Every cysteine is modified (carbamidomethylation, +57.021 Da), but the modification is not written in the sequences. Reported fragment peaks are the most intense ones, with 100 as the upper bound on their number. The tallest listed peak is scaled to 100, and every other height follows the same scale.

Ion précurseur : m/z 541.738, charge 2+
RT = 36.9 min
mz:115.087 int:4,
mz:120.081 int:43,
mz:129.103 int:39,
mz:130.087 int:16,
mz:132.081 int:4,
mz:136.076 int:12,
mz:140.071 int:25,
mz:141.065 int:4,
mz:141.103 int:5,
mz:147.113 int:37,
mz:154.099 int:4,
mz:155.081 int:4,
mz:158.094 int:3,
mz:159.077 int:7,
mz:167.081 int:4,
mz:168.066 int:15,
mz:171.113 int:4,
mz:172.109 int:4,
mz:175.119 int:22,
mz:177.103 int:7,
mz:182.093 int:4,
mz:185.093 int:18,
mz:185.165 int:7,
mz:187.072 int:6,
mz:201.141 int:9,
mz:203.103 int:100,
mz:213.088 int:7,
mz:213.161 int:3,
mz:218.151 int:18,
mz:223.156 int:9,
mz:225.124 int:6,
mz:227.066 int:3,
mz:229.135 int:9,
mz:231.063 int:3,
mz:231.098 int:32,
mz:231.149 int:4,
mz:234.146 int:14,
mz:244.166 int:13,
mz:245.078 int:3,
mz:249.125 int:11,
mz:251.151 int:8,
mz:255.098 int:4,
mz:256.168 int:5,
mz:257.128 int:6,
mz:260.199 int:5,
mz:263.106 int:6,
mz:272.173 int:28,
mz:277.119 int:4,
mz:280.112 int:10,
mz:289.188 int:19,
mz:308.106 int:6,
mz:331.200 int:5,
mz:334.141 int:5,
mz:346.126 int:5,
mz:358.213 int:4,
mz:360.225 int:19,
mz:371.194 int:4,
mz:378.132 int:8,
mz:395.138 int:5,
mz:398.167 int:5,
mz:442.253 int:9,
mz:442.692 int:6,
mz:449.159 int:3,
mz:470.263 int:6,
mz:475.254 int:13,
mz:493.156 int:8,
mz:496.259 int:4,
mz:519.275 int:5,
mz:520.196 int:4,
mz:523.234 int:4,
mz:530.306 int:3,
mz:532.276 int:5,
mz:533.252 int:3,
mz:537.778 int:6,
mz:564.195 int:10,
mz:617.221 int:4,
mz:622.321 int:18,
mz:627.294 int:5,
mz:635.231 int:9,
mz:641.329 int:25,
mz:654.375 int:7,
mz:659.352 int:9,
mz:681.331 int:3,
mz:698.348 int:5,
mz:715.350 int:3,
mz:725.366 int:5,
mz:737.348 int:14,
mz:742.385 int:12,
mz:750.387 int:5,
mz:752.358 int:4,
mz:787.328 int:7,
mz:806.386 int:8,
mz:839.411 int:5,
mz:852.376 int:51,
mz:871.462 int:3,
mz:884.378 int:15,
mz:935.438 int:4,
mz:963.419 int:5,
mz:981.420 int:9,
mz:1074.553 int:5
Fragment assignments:
  147.11 y1
  218.15 y2
  289.19 y3
  360.23 y4
  475.25 y5
  622.32 y6
  737.35 y7
  852.38 y8
  981.42 y9
  231.10 b2
  346.13 b3
  129.10 y1-H2O
  130.09 y1-NH3
  213.09 b2-H2O
  203.10 a2
  334.14 internal-FDA
  378.13 internal-DDF
  493.16 internal-DDFD
  120.08 immonium F
Candidates:
  TEDDFDAAAK	0.99
Mods: none
Chemical formula: C45H67N11O20
Monoisotopic mass: 1081.4564 Da
Share of listed intensity explained: 45%
Backbone bonds with an ion: 9 of 9
Protein's organism: Bombyx mori
Observed mass: 1081.461 Da
Residues whose order the peaks leave open: none

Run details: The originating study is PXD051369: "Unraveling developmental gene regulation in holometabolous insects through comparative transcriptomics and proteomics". The sample was obtained from Bombyx mori. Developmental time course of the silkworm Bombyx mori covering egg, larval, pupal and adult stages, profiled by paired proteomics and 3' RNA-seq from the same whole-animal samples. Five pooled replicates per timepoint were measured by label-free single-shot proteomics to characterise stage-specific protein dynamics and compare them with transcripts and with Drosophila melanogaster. The sample: material: whole animal; time: pupa, day 3 post-pupation; stage: pupa. Digestion of the proteins employed trypsin. Instrument used: Orbitrap Exploris 480. Fragmentation used: HCD.